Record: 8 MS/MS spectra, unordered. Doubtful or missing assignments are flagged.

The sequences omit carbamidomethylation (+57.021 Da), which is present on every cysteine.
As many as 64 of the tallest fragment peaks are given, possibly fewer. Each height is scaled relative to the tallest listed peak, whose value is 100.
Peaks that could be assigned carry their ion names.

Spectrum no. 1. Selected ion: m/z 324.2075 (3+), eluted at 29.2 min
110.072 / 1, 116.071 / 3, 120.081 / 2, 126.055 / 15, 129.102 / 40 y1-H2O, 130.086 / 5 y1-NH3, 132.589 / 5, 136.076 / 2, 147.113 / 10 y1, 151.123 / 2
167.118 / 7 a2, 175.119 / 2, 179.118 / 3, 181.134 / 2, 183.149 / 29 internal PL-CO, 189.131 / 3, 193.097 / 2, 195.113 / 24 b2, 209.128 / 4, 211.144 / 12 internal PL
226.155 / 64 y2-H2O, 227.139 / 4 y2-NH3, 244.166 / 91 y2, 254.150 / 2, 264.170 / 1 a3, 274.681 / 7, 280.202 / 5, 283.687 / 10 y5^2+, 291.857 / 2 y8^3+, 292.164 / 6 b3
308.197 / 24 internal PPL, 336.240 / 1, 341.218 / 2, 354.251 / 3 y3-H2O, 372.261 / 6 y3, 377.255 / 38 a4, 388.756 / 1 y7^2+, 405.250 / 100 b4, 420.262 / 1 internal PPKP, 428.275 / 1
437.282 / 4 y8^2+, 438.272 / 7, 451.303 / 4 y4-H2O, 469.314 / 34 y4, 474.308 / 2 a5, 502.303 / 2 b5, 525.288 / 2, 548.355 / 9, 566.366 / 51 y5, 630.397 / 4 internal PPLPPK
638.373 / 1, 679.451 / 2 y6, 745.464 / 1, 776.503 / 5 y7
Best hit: PPPLPPKPK 99%
Backbone bonds with an ion: 8 of 8 | Measured neutral mass: 969.601 Da

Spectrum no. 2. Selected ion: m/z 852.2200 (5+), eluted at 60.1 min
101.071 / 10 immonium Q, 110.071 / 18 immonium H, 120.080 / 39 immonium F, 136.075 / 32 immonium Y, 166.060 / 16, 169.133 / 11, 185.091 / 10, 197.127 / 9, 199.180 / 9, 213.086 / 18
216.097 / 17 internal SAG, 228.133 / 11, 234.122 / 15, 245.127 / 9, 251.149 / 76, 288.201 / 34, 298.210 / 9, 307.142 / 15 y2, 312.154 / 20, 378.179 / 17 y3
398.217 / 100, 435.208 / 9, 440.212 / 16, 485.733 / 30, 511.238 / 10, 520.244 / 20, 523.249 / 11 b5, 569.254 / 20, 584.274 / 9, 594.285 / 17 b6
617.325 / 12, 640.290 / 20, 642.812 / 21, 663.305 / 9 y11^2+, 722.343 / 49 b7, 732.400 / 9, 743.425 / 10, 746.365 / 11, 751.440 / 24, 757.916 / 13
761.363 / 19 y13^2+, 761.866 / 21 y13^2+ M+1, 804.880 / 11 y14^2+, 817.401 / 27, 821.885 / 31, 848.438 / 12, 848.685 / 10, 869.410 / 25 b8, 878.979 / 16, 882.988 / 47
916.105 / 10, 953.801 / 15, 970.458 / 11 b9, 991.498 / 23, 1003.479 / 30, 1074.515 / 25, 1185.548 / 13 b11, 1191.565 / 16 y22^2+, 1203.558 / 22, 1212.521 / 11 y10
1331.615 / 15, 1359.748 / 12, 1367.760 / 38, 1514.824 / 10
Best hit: PPQEAAQFTSQVIILN[+0.9840]HPGQISAGYSPVIDCHTAHIACK 60% / PPQEAAQFTSQVIILNHPGQISAGYSPVIDCHTAHIACK via the M+1 peak 30%
Measured neutral mass: 4256.064 Da

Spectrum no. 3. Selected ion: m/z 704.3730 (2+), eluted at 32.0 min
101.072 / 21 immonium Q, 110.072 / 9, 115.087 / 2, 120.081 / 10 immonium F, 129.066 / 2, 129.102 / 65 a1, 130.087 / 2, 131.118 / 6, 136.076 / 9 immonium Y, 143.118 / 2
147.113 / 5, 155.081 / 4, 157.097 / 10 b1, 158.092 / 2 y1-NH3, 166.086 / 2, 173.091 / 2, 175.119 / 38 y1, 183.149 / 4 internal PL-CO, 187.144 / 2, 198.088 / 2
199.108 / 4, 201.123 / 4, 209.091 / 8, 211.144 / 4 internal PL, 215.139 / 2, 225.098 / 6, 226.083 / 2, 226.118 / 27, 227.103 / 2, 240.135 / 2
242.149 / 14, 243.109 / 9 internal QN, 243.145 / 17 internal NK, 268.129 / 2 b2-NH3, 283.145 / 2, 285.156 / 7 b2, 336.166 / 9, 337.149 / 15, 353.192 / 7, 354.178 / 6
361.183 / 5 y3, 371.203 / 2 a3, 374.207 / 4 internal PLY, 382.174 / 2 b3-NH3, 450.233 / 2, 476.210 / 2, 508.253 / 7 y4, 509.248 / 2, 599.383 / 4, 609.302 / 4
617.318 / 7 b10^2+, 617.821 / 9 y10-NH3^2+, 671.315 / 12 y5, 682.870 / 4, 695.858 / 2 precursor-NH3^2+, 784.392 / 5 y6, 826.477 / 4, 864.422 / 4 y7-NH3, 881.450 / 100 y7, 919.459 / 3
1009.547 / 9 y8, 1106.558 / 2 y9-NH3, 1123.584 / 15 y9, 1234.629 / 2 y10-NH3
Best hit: [+43.0058]-IQNKPLYFADR 99%
Backbone bonds with an ion: 9 of 10 | Measured neutral mass: 1406.731 Da

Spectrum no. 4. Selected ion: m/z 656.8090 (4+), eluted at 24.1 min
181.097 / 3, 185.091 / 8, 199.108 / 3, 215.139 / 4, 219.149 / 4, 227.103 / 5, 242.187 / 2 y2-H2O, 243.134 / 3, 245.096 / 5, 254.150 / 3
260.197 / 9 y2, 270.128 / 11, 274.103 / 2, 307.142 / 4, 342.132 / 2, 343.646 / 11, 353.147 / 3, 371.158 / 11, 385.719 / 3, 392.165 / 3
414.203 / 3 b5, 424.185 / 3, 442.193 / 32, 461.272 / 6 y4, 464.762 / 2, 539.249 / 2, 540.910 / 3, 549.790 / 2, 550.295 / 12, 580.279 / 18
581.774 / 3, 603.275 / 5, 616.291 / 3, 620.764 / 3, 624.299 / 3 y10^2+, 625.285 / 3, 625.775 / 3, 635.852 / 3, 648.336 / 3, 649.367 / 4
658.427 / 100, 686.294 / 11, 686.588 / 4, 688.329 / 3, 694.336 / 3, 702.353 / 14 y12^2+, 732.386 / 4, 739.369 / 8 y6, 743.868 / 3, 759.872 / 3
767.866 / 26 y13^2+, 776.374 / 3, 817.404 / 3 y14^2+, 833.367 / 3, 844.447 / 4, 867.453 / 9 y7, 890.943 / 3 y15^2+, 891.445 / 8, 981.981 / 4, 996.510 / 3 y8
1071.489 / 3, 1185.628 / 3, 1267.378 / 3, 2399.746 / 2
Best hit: SAPSADAPM[+15.9949]FVMGVNHEKYDNSLK 90%
Backbone bonds with an ion: 11 of 23 | Measured neutral mass: 2623.207 Da

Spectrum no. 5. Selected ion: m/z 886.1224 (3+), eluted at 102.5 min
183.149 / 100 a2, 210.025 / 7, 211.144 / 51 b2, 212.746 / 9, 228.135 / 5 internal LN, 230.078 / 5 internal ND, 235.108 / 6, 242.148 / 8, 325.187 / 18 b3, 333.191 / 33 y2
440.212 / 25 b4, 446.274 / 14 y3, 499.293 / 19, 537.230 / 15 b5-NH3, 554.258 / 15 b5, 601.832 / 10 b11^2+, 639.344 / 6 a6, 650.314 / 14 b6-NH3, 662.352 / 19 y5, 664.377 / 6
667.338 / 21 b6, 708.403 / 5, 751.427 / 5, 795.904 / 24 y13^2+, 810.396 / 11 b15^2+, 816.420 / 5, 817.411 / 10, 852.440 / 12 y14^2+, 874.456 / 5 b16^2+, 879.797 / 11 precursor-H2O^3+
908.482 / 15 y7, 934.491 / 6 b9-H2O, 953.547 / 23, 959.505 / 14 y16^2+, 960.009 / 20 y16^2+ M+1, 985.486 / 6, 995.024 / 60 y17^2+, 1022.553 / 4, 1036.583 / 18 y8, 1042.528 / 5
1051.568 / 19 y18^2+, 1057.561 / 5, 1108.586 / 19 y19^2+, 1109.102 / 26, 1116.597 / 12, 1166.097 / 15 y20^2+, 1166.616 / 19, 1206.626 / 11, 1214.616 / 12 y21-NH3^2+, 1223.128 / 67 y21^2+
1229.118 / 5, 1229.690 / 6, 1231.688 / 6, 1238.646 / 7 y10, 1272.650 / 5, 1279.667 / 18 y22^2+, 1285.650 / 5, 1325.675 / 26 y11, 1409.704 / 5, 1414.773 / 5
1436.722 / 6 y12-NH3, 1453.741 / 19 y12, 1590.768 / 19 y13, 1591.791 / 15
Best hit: PLNDNIATLLHQSSDKFVSELWK via the M+1 peak 90%
Backbone bonds with an ion: 17 of 22 | Measured neutral mass: 2655.345 Da (M+1 peak)

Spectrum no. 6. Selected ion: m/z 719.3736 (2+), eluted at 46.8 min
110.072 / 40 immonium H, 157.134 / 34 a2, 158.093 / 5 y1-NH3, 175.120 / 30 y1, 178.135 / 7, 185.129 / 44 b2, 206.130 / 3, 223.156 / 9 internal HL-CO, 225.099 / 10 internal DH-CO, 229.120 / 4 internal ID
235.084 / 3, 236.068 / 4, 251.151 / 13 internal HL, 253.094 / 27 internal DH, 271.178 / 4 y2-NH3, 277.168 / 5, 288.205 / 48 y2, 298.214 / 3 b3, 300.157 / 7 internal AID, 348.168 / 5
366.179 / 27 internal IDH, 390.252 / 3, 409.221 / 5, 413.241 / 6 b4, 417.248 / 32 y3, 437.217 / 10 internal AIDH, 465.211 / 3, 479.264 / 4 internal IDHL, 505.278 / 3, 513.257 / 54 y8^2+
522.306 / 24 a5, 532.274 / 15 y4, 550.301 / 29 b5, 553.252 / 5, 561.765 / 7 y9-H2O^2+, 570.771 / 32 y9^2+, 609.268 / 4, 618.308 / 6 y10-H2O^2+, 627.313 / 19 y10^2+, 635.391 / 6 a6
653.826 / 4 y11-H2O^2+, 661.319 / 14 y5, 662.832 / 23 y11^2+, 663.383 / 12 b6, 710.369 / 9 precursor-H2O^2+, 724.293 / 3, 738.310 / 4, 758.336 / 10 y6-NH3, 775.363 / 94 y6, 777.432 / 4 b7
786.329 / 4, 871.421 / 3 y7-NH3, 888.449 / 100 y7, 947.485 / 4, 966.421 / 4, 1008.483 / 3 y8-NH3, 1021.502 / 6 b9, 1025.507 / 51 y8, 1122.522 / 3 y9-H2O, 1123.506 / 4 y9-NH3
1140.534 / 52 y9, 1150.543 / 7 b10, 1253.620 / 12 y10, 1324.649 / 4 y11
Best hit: LAIDHLNEDQ[+0.9840]LR 99%
Backbone bonds with an ion: 11 of 11 | Measured neutral mass: 1436.733 Da

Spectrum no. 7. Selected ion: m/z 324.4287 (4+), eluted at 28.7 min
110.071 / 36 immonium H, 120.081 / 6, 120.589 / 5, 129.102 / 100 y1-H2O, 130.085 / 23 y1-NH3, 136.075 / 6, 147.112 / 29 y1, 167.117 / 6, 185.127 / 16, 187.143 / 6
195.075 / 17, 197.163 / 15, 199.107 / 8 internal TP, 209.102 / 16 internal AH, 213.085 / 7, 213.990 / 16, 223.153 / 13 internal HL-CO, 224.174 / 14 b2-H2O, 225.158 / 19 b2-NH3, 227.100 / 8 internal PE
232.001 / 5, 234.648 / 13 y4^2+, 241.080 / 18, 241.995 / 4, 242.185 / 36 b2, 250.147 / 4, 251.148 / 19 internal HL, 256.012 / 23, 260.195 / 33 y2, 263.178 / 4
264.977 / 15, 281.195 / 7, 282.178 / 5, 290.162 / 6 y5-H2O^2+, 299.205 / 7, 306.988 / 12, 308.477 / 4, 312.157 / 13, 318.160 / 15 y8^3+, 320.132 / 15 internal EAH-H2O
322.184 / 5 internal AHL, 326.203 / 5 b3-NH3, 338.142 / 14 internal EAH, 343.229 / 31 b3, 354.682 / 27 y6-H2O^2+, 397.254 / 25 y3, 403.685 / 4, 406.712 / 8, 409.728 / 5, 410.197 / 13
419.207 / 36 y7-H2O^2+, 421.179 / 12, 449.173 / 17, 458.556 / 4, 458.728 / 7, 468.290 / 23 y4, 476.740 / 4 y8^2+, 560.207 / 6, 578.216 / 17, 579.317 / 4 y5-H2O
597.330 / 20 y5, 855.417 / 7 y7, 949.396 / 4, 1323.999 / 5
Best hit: KLTPEEEAHLK 99%
Backbone bonds with an ion: 8 of 10 | Measured neutral mass: 1293.686 Da

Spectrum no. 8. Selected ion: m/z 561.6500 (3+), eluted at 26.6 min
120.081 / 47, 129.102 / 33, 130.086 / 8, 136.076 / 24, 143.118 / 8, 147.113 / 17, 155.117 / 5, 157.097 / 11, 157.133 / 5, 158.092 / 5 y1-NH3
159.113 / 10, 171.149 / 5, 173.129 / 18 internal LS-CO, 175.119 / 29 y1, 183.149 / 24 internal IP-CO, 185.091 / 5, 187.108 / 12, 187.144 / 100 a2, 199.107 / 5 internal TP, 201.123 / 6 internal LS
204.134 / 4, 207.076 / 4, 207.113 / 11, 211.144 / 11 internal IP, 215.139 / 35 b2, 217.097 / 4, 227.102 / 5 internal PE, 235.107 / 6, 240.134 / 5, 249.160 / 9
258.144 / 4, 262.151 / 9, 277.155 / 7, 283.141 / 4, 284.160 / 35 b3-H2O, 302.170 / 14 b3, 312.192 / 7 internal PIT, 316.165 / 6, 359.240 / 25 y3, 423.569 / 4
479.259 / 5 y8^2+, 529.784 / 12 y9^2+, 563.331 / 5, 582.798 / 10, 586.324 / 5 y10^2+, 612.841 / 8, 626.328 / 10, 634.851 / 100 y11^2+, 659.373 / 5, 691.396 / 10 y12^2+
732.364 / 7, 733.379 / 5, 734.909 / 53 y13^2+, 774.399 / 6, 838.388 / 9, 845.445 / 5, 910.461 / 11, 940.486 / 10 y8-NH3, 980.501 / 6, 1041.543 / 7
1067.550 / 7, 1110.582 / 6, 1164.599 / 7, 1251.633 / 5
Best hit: TLSIPITPERTDIAR 90%
Backbone bonds with an ion: 8 of 14 | Measured neutral mass: 1681.928 Da

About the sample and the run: Sample organism: Homo sapiens. These are HCD spectra.